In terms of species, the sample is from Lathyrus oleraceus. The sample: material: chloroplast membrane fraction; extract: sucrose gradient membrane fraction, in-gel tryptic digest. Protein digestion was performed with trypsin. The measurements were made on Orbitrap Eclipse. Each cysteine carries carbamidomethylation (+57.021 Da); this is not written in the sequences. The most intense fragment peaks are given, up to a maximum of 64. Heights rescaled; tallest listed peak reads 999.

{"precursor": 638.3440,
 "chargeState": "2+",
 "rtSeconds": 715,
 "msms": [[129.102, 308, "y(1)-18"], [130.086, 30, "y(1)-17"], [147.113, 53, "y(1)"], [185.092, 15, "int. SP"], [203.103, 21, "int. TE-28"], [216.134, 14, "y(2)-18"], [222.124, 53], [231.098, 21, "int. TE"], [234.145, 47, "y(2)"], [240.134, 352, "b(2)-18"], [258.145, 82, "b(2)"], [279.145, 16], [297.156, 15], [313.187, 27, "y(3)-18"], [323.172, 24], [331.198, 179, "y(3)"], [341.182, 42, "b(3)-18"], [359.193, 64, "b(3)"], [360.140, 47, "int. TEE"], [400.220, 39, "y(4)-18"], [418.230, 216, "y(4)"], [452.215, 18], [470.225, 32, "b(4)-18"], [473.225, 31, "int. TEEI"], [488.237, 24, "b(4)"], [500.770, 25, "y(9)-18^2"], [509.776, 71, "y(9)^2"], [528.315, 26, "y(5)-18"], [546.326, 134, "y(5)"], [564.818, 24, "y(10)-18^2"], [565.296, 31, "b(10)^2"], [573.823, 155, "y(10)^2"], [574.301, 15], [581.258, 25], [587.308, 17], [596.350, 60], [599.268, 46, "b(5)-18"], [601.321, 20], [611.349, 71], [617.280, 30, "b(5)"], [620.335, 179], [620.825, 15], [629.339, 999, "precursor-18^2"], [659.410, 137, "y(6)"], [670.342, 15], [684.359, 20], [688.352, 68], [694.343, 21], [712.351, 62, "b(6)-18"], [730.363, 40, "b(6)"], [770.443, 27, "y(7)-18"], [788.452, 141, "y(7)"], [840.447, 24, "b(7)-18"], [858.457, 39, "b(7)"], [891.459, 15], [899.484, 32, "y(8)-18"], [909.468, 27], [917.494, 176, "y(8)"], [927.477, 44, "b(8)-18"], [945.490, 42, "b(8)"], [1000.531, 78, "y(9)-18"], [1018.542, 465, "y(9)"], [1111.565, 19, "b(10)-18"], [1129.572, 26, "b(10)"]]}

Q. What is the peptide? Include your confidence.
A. EKTEEIKSPSK (secure)

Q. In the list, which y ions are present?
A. y1, y2, y3, y4, y5, y6, y7, y8, y9 and y10.

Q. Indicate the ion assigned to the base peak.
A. m/z 629.339, ion precursor-18^2, the whole peptide after loss of water.

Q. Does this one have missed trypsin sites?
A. The enzyme failed to cut after K2 and K7, giving a count of 2.

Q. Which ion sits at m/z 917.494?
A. At m/z 917.494: y(8), corresponding to the last 8 residues (EEIKSPSK), charge 1+.